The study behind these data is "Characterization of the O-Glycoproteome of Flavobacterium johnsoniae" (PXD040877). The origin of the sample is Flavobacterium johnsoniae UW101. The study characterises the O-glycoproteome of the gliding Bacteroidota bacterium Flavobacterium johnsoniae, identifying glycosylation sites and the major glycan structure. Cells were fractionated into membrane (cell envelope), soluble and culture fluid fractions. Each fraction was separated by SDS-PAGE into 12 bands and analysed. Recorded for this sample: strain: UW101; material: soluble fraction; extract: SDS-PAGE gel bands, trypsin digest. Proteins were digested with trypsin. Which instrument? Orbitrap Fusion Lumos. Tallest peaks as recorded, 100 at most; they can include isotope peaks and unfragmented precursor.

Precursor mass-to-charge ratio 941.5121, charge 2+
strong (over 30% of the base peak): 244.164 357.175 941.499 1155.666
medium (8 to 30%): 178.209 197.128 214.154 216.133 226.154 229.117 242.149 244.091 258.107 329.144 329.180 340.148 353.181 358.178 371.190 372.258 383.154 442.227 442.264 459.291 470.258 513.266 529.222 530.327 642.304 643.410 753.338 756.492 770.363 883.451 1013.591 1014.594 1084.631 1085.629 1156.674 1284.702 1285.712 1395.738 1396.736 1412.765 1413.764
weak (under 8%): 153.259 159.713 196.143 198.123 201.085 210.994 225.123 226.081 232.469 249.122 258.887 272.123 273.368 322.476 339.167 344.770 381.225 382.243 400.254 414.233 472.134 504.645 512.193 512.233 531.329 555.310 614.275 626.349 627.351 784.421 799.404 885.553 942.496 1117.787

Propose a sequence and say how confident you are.
LDQIQEAAEQIIASKPK, firm

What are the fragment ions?
244.16 is y2; 372.26 is y3; 459.29 is y4; 530.33 is y5; 643.41 is y6; 756.49 is y7; 1013.59 is y9; 1084.63 is y10; 1155.67 is y11; 1284.70 is y12; 1412.77 is y13; 229.12 is b2; 357.18 is b3; 470.26 is b4; 226.15 is y2-H2O; 442.26 is y4-NH3; 1395.74 is y13-NH3; 339.17 is b3-H2O; 340.15 is b3-NH3; 329.18 is a3; 198.12 is internal SK-H2O; 201.09 is internal EA; 214.15 is internal QI-CO; 216.13 is internal SK; 242.15 is internal QI; 244.09 is internal DQ; 258.11 is internal QE; 272.12 is internal EAA; 329.14 is internal QEA; 353.18 is internal IQE-H2O; 371.19 is internal IQE; 400.25 is internal IASK; 442.23 is internal IQEA; 358.18 is b3 isotope; 531.33 is y5 isotope; 1014.59 is y9 isotope; 1085.63 is y10 isotope; 1156.67 is y11 isotope; 1285.71 is y12 isotope; 1396.74 is y13-NH3 isotope; 1413.76 is y13 isotope

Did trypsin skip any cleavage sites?
No.

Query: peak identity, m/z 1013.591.
The signal at m/z 1013.591 corresponds to y9, namely the last 9 residues (EQIIASKPK), charge 1+.

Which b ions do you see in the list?
b2, b3 and b4.

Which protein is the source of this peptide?
tRNA threonylcarbamoyladenosine biosynthesis protein TsaE (Fjoh_2907, A5FFU5), residues 7 to 23.